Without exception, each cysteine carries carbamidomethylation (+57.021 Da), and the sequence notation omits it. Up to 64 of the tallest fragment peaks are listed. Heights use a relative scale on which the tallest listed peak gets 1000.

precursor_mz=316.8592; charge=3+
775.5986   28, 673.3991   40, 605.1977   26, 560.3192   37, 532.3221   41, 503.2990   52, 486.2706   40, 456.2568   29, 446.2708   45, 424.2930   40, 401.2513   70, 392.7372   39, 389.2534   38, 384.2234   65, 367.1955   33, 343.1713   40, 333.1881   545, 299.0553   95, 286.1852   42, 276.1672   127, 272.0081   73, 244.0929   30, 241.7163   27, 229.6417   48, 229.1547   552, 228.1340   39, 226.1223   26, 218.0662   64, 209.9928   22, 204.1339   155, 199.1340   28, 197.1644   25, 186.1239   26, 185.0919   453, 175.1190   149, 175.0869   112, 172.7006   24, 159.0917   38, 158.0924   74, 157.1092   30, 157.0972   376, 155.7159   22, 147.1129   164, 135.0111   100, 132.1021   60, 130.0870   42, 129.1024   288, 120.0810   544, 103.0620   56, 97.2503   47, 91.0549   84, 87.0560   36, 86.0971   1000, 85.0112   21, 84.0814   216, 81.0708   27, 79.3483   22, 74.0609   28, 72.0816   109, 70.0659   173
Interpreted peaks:
m/z 175.1190: y1+ +R
m/z 333.1881: y3+ +GT
m/z 446.2708: y4+ +L
m/z 560.3192: y5+ +N
m/z 401.2513: y7++ +KL
m/z 276.1672: b2+ +FK
m/z 389.2534: b3+ +L
m/z 503.2990: b4+ +N
m/z 673.3991: b6+ +LG
m/z 157.1092: y1-H2O+
m/z 158.0924: y1-NH3+
m/z 392.7372: y7-NH3++
m/z 186.1239: b3-H2O++
m/z 486.2706: b4-NH3+
m/z 228.1340: int(LN)
m/z 74.0609: immonium T
m/z 84.0814: immonium K-NH3
m/z 86.0971: immonium L/I
m/z 87.0560: immonium N
m/z 120.0810: immonium F
Best match: FKLNLGTR, probability 99%
Modifications: none | Formula: C43H73N13O11 | Theoretical neutral mass: 947.5553 Da | Intensity explained: 46% | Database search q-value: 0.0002 | Observed mass: 947.556 Da

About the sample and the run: The proteins were cleaved with trypsin. Which instrument? Q Exactive Plus.